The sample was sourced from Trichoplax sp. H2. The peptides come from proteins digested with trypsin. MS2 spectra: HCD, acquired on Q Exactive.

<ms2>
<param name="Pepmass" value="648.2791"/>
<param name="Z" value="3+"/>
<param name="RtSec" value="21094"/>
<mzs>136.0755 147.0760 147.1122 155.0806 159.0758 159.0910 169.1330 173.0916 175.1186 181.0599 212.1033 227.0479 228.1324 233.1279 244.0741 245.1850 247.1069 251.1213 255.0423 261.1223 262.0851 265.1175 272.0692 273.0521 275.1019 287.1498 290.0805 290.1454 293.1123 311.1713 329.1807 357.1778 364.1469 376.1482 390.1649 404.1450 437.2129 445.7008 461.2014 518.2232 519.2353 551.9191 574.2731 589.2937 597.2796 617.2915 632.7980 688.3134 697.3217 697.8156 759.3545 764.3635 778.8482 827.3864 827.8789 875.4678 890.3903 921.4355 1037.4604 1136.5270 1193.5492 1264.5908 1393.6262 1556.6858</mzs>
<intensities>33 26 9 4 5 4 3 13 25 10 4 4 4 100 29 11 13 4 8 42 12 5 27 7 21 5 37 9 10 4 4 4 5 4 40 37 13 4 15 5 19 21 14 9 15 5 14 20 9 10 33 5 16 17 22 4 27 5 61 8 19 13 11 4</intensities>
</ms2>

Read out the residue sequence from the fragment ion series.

The precursor's neutral mass is 1941.815 Da, given m/z 648.2791 and charge 3+.

In the y series, reading runs from the C-terminus and begins at water plus a proton (19.018):
y1 175.1186: +156.1008 = R
y2 290.1454: +115.0268 = D
y3 437.2129: +147.0675 = F
y4 574.2731: +137.0602 = H
y5 688.3134: +114.0403 = N
y6 759.3545: +71.0411 = A
y7 890.3903: +131.0358 = M
y8 1037.4604: +147.0701 = F
y9 1136.5270: +99.0666 = V
y10 1193.5492: +57.0222 = G
y11 1264.5908: +71.0416 = A
y12 1393.6262: +129.0354 = E
y13 1556.6858: +163.0596 = Y
How far from the last y ion to MH+? 386.14 = a gap of unknown composition

The steps fix {386.14}YEAGVFMANHFDR, where a mass stands for residues that they leave open.

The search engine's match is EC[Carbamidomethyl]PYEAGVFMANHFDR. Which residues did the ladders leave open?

386.14: EC[Carbamidomethyl]P, 386.126 by calculation
Peptide mass: 1941.814 Da (calculated).

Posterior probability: 99%
Annotation: 175.1186 = y(1) +R | 290.1454 = y(2) +D | 437.2129 = y(3) +F | 574.2731 = y(4) +H | 688.3134 = y(5) +N | 759.3545 = y(6) +A | 890.3903 = y(7) +M | 445.7008 = y(7) 2+ | 1037.4604 = y(8) +F | 519.2353 = y(8) 2+ | 1136.5270 = y(9) +V | 1193.5492 = y(10) +G | 597.2796 = y(10) 2+ | 1264.5908 = y(11) +A | 632.7980 = y(11) 2+ | 1393.6262 = y(12) +E | 697.3217 = y(12) 2+ | 1556.6858 = y(13) +Y | 778.8482 = y(13) 2+ | 827.3864 = y(14) 2+ +P | 551.9191 = y(14) 3+ | 290.0805 = b(2) +EC[Carbamidomethyl] | 272.0692 = b(2)-H2O | 262.0851 = a(2) | 228.1324 = int. AGV | 233.1279 = int. PY-CO | 261.1223 = int. PY | 265.1175 = int. YE-CO | 275.1019 = int. YE-H2O | 293.1123 = int. YE | 357.1778 = int. EAGV | 364.1469 = int. YEA | 390.1649 = int. PYE | 461.2014 = int. PYEA | 518.2232 = int. PYEAG | 617.2915 = int. PYEAGV | 136.0755 = immonium Y